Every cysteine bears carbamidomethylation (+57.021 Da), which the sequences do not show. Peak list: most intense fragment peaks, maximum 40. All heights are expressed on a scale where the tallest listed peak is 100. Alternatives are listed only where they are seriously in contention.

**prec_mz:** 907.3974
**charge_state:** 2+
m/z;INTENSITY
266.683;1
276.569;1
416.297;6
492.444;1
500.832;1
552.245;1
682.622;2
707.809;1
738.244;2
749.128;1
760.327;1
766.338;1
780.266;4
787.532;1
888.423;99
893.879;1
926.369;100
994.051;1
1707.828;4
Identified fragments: none made
ID: unassigned
Precursor neutral mass: 1812.780 Da

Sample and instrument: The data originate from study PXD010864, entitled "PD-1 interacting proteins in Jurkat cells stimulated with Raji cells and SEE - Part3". The specimen is from Homo sapiens. For digestion, trypsin was used. Source instrument: Orbitrap Fusion Lumos. Where isotope peaks gave a fragment's charge, it was converted to its singly charged m/z.